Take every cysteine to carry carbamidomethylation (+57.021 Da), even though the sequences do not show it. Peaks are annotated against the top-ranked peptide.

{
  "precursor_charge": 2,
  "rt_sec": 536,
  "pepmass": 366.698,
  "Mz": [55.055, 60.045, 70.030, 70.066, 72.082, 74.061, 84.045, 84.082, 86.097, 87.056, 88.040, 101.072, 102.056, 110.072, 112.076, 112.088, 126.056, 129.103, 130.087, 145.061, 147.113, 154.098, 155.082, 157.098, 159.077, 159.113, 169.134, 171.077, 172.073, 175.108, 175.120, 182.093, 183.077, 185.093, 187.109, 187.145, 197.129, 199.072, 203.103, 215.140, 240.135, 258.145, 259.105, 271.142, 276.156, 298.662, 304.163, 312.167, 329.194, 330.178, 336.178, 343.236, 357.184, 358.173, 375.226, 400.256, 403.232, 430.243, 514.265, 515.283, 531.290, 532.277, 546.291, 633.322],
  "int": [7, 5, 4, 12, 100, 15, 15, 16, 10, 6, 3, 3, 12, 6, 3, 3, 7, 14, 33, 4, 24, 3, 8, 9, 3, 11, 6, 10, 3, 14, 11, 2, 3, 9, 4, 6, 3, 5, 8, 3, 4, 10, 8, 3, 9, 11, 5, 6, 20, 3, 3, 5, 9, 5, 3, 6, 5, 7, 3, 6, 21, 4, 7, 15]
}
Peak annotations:
* 60.045 = S immonium
* 72.082 = V immonium
* 84.045 = E-H2O immonium
* 84.082 = K-NH3 immonium
* 87.056 = N immonium
* 102.056 = E immonium
* 129.103 = y1-H2O
* 130.087 = y1-NH3
* 147.113 = y1
* 159.113 = a2
* 187.109 = b2
* 258.145 = y2-H2O
* 259.105 = internal-SGN
* 271.142 = internal-GNV
* 276.156 = y2
* 330.178 = a4
* 358.173 = b4
* 375.226 = y3
* 546.291 = y5
* 633.322 = y6
Assignment: VSGNVEK
Match probability: 98%
Modifications: none
Theoretical neutral mass: 731.3814 Da
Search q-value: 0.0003
Precursor neutral mass: 731.381 Da
Order taken from the database: G3-N4

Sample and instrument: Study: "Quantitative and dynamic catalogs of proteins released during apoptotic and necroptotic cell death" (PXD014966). The biological source of the sample is Homo sapiens. Sample details: treatment: vehicle (DMSO); time: 7 h; method: label-free. Digest: trypsin. Peptides were fragmented with HCD.